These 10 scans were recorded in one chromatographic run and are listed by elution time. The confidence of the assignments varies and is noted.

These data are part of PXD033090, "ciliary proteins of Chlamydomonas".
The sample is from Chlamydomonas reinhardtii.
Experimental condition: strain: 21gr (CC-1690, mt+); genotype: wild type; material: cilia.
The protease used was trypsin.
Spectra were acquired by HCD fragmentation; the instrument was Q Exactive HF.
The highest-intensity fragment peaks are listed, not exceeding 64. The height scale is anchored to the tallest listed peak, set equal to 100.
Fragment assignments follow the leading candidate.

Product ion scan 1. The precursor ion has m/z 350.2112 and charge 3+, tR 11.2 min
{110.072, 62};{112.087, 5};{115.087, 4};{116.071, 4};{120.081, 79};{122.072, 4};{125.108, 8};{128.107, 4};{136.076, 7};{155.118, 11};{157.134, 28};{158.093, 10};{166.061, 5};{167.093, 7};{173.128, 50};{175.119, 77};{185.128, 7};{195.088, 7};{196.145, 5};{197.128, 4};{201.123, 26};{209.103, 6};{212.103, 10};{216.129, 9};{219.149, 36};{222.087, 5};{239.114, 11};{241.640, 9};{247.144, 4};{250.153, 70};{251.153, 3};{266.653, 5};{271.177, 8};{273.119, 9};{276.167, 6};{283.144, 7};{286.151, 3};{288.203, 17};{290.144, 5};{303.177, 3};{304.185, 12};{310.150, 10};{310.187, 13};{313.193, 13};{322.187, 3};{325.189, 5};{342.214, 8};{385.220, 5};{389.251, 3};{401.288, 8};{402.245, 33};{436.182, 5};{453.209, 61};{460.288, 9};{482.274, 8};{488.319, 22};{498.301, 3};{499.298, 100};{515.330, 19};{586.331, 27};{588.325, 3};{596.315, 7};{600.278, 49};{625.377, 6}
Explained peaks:
| m/z | ion |
|---|---|
| 175.119 | y1 |
| 288.203 | y2 |
| 401.288 | y3 |
| 488.319 | y4 |
| 625.377 | y5 |
| 313.193 | y5++ |
| 239.114 | b2 |
| 310.150 | b3 |
| 158.093 | y1-NH3 |
| 271.177 | y2-NH3 |
| 304.185 | y5-H2O++ |
| 322.187 | internal HAL |
| 110.072 | imm H |
| 112.087 | imm R-NH3 |
Proposed sequence: THALHSLLR isolated at M+1 (prob. 0.90)
Modified residues: none
Cleavages seen: 7 of 8

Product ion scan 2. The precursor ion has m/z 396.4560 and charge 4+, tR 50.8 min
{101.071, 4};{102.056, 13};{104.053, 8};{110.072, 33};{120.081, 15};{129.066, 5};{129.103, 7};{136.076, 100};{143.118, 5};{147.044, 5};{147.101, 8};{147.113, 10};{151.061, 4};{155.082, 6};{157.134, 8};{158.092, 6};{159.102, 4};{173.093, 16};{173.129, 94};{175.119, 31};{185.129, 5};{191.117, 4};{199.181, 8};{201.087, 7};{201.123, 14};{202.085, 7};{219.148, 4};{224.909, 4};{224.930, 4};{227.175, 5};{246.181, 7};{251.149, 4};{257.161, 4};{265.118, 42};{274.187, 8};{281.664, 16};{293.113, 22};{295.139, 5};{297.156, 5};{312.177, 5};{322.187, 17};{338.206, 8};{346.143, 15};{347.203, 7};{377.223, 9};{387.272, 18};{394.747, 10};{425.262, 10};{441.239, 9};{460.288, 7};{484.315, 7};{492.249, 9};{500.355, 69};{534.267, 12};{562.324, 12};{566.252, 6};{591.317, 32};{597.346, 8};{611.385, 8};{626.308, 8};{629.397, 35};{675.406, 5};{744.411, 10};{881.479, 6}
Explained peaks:
| m/z | ion |
|---|---|
| 175.119 | y1 |
| 347.203 | y3 |
| 460.288 | y4 |
| 597.346 | y5 |
| 744.411 | y6 |
| 881.479 | y7 |
| 441.239 | y7++ |
| 185.129 | b2 |
| 158.092 | y1-NH3 |
| 626.308 | y10-NH3++ |
| 157.134 | a2 |
| 101.071 | imm Q |
| 102.056 | imm E |
| 110.072 | imm H |
| 120.081 | imm F |
Proposed sequence: LAEQC(+57.02)VHFHLTAR isolated at M+1 (prob. 0.98)
Modified residues: carbamidomethylation on C5
Cleavages seen: 7 of 12

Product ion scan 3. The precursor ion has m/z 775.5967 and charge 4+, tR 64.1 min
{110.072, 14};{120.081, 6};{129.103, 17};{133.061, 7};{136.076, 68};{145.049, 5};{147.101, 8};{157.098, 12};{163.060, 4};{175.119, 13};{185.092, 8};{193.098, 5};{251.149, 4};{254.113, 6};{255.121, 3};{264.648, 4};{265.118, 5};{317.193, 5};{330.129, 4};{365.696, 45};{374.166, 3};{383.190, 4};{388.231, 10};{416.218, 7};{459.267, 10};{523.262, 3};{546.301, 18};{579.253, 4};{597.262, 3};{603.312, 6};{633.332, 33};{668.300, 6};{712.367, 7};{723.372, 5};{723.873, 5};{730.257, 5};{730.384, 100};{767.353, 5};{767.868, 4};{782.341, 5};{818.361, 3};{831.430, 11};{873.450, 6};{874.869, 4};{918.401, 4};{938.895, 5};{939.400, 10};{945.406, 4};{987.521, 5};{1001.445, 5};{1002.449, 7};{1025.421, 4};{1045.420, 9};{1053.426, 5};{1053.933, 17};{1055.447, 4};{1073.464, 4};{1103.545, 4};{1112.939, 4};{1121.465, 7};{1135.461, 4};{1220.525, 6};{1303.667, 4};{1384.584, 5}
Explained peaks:
| m/z | ion |
|---|---|
| 175.119 | y1 |
| 317.193 | y3 |
| 388.231 | y4 |
| 459.267 | y5 |
| 546.301 | y6 |
| 633.332 | y7 |
| 730.384 | y8 |
| 365.696 | y8++ |
| 831.430 | y9 |
| 416.218 | y9++ |
| 157.098 | b2 |
| 597.262 | b6 |
| 668.300 | b7 |
| 782.341 | b8 |
| 945.406 | b9 |
| 1073.464 | b11 |
| 1220.525 | b12 |
| 874.869 | b16++ |
| 938.895 | b17++ |
| 264.648 | y6-H2O++ |
| 712.367 | y8-H2O |
| 579.253 | b6-H2O |
| 1055.447 | b11-H2O |
| 129.103 | a2 |
| 185.092 | internal PS |
| 265.118 | internal YT |
| 110.072 | imm H |
| 120.081 | imm F |
| 136.076 | imm Y |
| 939.400 | b17++ iso1 |
Proposed sequence: GVSESHANYGAFYHNNQN(+0.98)GGYTPSSAAAAR (prob. 0.75) / GVSESHANYGAFYHNNQ(+0.98)NGGYTPSSAAAAR (prob. 0.05) / something unlisted (prob. 0.20)

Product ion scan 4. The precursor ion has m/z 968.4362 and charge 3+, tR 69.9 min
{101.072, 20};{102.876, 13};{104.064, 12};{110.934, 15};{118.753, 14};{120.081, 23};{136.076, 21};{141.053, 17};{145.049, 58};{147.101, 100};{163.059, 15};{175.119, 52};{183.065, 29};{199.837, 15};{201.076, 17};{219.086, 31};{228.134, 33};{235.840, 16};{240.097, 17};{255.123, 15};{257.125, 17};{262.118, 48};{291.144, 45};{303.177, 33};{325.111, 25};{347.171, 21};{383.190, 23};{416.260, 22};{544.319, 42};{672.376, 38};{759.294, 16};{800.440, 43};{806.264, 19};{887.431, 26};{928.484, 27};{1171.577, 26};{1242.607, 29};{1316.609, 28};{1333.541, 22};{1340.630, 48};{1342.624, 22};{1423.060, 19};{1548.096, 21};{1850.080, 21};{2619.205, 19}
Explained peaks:
| m/z | ion |
|---|---|
| 175.119 | y1 |
| 303.177 | y2 |
| 416.260 | y3 |
| 544.319 | y4 |
| 672.376 | y5 |
| 800.440 | y6 |
| 1171.577 | y9 |
| 1242.607 | y10 |
| 262.118 | b2 |
| 228.134 | internal LGG |
| 101.072 | imm Q |
| 120.081 | imm F |
Proposed sequence: FNLGGDEEGGGGDAQQQADQQQQQLQR isolated at M+1 (prob. 0.55) / FNLGGDEEGGGGDAQ(+0.98)QQADQQQQQLQR (prob. 0.10) / FNLGGDEEGGGGDAQQ(+0.98)QADQQQQQLQR (prob. 0.10) / FNLGGDEEGGGGDAQQQ(+0.98)ADQQQQQLQR (prob. 0.10)

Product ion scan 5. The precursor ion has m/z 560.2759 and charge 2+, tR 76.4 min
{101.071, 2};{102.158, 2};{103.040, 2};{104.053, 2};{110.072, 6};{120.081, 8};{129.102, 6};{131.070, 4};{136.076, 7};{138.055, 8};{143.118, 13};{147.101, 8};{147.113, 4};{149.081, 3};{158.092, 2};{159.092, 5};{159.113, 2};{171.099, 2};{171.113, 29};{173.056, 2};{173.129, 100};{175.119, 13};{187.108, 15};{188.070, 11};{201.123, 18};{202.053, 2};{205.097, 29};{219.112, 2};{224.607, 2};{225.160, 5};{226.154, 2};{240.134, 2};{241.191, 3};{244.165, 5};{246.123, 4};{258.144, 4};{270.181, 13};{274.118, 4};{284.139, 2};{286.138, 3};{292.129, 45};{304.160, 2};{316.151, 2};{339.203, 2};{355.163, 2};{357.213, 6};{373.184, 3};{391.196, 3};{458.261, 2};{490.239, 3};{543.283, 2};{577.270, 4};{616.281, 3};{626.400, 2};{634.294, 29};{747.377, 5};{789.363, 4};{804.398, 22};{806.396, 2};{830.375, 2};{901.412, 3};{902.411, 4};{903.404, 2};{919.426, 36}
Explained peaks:
| m/z | ion |
|---|---|
| 175.119 | y1 |
| 304.160 | y2 |
| 490.239 | y3 |
| 577.270 | y4 |
| 634.294 | y5 |
| 747.377 | y6 |
| 804.398 | y7 |
| 919.426 | y8 |
| 201.123 | b2 |
| 316.151 | b3 |
| 543.283 | b6 |
| 158.092 | y1-NH3 |
| 616.281 | y5-H2O |
| 901.412 | y8-H2O |
| 902.411 | y8-NH3 |
| 355.163 | b4-H2O |
| 173.129 | a2 |
| 143.118 | internal GL-CO |
| 171.113 | internal GL |
| 173.056 | internal N(+0.98)G |
| 240.134 | internal LGS-H2O |
| 246.123 | internal SW-CO |
| 258.144 | internal LGS |
| 274.118 | internal SW |
| 286.138 | internal LN(+0.98)G |
| 159.092 | imm W |
Proposed sequence: SLN(+0.98)GLGSWER (prob. 0.99)
Modified residues: deamidation on N3
Precursor error: +1.4 ppm
Cleavages seen: 8 of 9

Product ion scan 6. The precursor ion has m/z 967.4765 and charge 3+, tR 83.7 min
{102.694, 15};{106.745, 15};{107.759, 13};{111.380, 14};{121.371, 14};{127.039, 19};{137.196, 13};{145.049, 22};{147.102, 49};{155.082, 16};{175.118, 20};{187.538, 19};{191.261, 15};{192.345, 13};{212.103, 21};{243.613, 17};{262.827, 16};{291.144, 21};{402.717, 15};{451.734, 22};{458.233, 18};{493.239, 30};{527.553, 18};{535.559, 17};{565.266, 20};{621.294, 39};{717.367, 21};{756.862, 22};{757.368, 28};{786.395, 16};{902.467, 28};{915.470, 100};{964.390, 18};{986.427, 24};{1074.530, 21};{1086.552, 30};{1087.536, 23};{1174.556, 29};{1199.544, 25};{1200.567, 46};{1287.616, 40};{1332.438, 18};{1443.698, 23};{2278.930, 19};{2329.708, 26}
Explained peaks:
| m/z | ion |
|---|---|
| 175.118 | y1 |
| 717.367 | y9 |
| 915.470 | y11 |
| 458.233 | y11++ |
| 1174.556 | y14 |
| 1443.698 | y17 |
| 1287.616 | y29++ |
| 1199.544 | b12 |
| 756.862 | y18-H2O++ |
| 757.368 | y18-NH3++ |
Proposed sequence: TSHTGTDVTLDAVASPTATGTPTAGASAGGAR isolated at M+1 (prob. 0.60) / something unlisted (prob. 0.40)

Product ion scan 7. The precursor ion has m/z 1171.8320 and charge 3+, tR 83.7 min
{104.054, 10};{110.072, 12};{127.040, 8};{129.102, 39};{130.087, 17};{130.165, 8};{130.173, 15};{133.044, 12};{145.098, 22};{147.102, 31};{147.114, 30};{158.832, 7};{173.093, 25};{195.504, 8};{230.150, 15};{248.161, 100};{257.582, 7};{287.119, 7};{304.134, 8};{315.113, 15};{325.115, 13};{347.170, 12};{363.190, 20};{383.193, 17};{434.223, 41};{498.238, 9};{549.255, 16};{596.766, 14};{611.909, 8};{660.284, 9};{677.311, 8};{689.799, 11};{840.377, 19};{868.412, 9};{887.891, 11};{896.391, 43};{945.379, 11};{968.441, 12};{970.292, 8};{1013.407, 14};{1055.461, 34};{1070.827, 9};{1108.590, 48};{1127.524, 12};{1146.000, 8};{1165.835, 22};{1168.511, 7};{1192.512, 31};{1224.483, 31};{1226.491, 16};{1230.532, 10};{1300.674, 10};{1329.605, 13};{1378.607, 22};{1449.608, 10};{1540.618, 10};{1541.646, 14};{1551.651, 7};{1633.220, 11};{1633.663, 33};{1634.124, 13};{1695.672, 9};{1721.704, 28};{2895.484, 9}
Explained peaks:
| m/z | ion |
|---|---|
| 147.114 | y1 |
| 248.161 | y2 |
| 363.190 | y3 |
| 434.223 | y4 |
| 549.255 | y5 |
| 677.311 | y6 |
| 840.377 | y7 |
| 968.441 | y8 |
| 1055.461 | y9 |
| 1192.512 | y10 |
| 596.766 | y10++ |
| 1378.607 | y11 |
| 689.799 | y11++ |
| 896.391 | y15++ |
| 173.093 | b2 |
| 304.134 | b3 |
| 1224.483 | b10 |
| 1449.608 | b13 |
| 1721.704 | b16 |
| 129.102 | y1-H2O |
| 130.087 | y1-NH3 |
| 230.150 | y2-H2O |
| 660.284 | y6-NH3 |
| 887.891 | y15-NH3++ |
| 145.098 | a2 |
| 1165.835 | prec-NH3+++ |
| 315.113 | internal PGC(+57.02) |
| 104.054 | imm M |
| 110.072 | imm H |
| 133.044 | imm C(cam) |
Proposed sequence: TAMC(+57.02)DYDRPNPGATGNPGC(+57.02)VWHSQYQDADTK isolated at M+1 (prob. 0.95)
Modified residues: carbamidomethylation on C4 and carbamidomethylation on C19
Cleavages seen: 16 of 30

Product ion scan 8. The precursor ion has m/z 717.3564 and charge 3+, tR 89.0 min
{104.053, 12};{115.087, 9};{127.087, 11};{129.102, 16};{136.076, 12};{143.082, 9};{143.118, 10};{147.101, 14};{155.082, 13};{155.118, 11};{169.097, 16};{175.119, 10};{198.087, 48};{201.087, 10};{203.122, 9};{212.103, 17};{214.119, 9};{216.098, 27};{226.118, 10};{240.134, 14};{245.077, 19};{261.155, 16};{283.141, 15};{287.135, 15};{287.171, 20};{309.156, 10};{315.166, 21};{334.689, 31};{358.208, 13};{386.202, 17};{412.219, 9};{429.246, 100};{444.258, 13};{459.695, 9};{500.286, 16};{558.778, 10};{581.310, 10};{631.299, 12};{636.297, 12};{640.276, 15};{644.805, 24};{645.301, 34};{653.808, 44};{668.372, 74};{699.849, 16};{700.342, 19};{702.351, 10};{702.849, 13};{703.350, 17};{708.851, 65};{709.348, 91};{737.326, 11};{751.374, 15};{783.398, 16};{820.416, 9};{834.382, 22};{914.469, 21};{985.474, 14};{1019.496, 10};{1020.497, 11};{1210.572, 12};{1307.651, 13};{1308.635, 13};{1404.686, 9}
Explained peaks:
| m/z | ion |
|---|---|
| 261.155 | y2 |
| 429.246 | y4 |
| 500.286 | y5 |
| 668.372 | y7 |
| 334.689 | y7++ |
| 783.398 | y8 |
| 985.474 | y10 |
| 1307.651 | y13 |
| 1404.686 | y14 |
| 702.849 | y14++ |
| 751.374 | y15++ |
| 216.098 | b3 |
| 315.166 | b4 |
| 386.202 | b5 |
| 129.102 | y1-H2O |
| 412.219 | y4-NH3 |
| 198.087 | b3-H2O |
| 287.171 | a4 |
| 358.208 | a5 |
| 212.103 | internal GGP |
| 240.134 | internal PAA |
| 283.141 | internal PAN |
| 309.156 | internal GGPP |
| 640.276 | internal PPQAMD |
| 104.053 | imm M |
| 703.350 | y14++ iso1 |
Proposed sequence: GSAVAM(+15.99)GGPPPPQAMDPAAPANK isolated at M+2 (prob. 0.90)
Modified residues: oxidation on M6
Cleavages seen: 12 of 22

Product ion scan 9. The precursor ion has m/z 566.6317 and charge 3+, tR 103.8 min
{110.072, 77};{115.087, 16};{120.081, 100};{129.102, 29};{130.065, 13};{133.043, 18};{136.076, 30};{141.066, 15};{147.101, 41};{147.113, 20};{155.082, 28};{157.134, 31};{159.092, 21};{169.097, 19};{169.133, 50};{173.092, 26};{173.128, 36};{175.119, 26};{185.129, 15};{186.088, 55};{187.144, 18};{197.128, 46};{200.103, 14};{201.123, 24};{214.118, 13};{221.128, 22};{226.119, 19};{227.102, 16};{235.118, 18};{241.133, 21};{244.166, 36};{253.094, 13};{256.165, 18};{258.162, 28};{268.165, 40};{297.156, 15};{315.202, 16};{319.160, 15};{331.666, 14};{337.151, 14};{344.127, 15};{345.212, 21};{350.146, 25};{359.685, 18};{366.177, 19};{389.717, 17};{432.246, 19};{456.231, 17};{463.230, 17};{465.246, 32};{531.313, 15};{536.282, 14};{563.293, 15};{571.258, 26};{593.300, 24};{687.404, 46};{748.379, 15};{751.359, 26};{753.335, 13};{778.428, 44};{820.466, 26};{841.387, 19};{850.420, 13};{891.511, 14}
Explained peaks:
| m/z | ion |
|---|---|
| 147.113 | y1 |
| 319.160 | y3 |
| 432.246 | y4 |
| 531.313 | y5 |
| 687.404 | y7 |
| 253.094 | b2 |
| 366.177 | b3 |
| 465.246 | b4 |
| 536.282 | b5 |
| 593.300 | b6 |
| 297.156 | b6++ |
| 753.335 | b7 |
| 129.102 | y1-H2O |
| 256.165 | internal VGV |
| 110.072 | imm H |
| 133.043 | imm C(cam) |
Proposed sequence: HDLVAGC(+57.02)ASVGVVLGDK isolated at M+1 (prob. 0.99)
Modified residues: carbamidomethylation on C7
Cleavages seen: 11 of 16

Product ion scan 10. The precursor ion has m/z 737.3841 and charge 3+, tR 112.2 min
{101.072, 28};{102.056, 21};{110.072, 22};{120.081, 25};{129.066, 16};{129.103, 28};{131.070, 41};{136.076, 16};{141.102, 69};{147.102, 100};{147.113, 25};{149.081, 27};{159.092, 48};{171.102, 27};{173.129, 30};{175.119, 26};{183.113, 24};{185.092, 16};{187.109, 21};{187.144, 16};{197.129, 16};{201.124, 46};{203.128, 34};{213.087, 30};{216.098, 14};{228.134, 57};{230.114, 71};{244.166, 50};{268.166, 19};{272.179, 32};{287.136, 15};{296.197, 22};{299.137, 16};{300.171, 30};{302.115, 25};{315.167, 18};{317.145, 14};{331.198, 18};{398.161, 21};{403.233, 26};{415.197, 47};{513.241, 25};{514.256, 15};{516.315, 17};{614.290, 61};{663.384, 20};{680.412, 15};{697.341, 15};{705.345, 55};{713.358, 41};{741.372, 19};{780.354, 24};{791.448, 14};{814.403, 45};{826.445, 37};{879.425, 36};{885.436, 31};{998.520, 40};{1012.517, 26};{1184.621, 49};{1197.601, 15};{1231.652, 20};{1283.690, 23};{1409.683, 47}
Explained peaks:
| m/z | ion |
|---|---|
| 147.113 | y1 |
| 513.241 | y5 |
| 614.290 | y6 |
| 713.358 | y7 |
| 826.445 | y8 |
| 1409.683 | y13 |
| 705.345 | y13++ |
| 129.066 | b2 |
| 228.134 | b3 |
| 315.167 | b4 |
| 1197.601 | b13 |
| 129.103 | y1-H2O |
| 299.137 | y6-NH3++ |
| 101.072 | a2 |
| 216.098 | internal TGG |
| 110.072 | imm H |
| 159.092 | imm W |
Proposed sequence: GAVSTISLAPDGQWLVTGGHDK isolated at M+1 (prob. 0.99)
Modified residues: none
Cleavages seen: 10 of 21